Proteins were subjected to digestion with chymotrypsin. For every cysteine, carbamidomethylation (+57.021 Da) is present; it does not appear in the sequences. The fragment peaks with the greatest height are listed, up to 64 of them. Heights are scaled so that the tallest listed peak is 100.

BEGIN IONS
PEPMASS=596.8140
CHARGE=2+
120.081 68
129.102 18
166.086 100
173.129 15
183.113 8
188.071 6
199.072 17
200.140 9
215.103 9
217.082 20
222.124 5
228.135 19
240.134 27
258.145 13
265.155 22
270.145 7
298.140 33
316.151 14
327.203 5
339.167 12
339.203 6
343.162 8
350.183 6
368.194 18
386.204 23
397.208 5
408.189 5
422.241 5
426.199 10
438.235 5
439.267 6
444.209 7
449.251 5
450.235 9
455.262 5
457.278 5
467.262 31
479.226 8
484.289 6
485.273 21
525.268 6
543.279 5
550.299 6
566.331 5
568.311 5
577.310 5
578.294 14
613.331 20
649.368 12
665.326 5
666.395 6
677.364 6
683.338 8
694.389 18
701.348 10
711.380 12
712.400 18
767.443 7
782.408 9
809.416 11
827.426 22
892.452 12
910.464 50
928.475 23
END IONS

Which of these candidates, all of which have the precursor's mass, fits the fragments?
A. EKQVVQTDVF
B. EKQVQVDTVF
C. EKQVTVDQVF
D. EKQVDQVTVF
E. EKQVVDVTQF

Option B. The b and y ion matches total 7 for A, 9 for B, 6 for C, 7 for D and 5 for E.

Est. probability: 0.99
Fragment matches: y1 = 166.086; y2 = 265.155; b2 = 258.145; b3 = 386.204; b4 = 485.273; b5 = 613.331; b6 = 712.400; b7 = 827.426; b8 = 928.475; b2-H2O = 240.134; b3-H2O = 368.194; b4-H2O = 467.262; b6-H2O = 694.389; b7-H2O = 809.416; b8-H2O = 910.464; a4 = 457.278; internal DT-H2O = 199.072; internal QV-CO = 200.140; internal VD = 215.103; internal DT = 217.082; internal QV = 228.135; internal VDT-H2O = 298.140; internal VDT = 316.151; internal VQV = 327.203; internal QVD = 343.162; internal QVDT = 444.209; internal QVQV = 455.262; internal KQVQ = 484.289; imm(F) = 120.081